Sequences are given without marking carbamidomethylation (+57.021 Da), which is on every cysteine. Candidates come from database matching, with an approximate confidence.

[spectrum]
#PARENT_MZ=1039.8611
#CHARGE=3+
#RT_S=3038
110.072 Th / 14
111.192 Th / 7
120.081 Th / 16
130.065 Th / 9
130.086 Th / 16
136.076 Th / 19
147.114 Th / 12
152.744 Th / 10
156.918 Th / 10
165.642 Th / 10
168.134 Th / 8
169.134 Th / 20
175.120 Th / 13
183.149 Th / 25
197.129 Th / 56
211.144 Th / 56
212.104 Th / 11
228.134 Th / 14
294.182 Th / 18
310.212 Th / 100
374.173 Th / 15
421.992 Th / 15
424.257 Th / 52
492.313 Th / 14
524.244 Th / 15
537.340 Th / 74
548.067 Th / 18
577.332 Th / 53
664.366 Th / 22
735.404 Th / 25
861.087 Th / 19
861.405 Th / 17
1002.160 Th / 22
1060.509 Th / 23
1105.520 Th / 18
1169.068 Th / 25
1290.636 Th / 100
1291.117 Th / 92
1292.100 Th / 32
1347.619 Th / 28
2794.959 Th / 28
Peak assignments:
147.114	y1
294.182	y2
197.129	y3²⁺
577.332	y5
664.366	y6
735.404	y7
1060.509	y19²⁺
1347.619	y24²⁺
211.144	b2
310.212	b3
537.340	b5
130.086	y1-NH3
183.149	a2
212.104	int(NP)
228.134	int(LN)
374.173	int(PFE)
424.257	int(PVLN)
110.072	imm. H
120.081	imm. F
136.076	imm. Y
Best candidate: IPVLNPFESPSDYSNLHEQTLASPSVFK as its M+1 isotope (90%)
Modifications: none
Molecular formula: C142H214N34O45
Calculated monoisotopic mass: 3115.5502 Da
Source protein: Protein aurora borealis (BORA, Q6PGQ7)
Taxon: Homo sapiens
Neutral mass: 3116.561 Da (M+1 peak)

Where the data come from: Sample organism: Homo sapiens. The digesting enzyme was trypsin. Frag. method: HCD.